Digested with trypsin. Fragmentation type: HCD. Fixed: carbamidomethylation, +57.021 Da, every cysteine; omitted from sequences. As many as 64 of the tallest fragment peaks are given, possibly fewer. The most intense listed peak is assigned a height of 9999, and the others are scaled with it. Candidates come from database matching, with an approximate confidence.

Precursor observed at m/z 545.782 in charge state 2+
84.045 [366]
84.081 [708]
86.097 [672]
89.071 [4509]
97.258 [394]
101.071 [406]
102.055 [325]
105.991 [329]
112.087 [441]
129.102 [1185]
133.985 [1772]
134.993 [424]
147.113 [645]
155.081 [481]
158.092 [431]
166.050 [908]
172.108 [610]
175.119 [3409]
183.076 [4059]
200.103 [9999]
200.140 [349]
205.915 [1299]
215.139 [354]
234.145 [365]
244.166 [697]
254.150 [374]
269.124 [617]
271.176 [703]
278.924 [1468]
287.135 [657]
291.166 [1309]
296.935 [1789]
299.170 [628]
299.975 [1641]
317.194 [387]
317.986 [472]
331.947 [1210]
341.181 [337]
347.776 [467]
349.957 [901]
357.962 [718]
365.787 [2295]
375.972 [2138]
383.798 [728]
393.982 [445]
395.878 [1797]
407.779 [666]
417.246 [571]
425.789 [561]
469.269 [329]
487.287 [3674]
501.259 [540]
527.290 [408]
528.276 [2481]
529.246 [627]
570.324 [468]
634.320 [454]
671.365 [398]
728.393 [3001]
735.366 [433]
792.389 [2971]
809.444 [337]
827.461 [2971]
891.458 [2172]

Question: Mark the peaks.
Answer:
147.113 → y1
234.145 → y2
291.166 → y3
487.287 → y5
634.320 → y6
735.366 → y7
792.389 → y8
891.458 → y9
200.103 → b2
299.170 → b3
129.102 → y1-H2O
570.324 → y6-CH4SO
728.393 → y8-CH4SO
827.461 → y9-CH4SO
501.259 → y10-H2O++
183.076 → b2-NH3
172.108 → a2
271.176 → a3
254.150 → int(PVG)
341.181 → int(PVGS)
84.045 → Q-NH3 immonium
84.081 → K-NH3 immonium
101.071 → Q immonium

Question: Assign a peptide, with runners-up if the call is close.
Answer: AQVGTM[Oxidation]PVGSK
Reliability: high

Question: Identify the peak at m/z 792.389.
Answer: The annotation at m/z 792.389 is y8, which stands for the last 8 residues (GTMPVGSK), charge 1+.

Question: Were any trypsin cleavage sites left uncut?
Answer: Missed sites: 0.

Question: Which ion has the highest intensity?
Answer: Identity of m/z 200.103: b2 - the first 2 residues (AQ), charge 1+.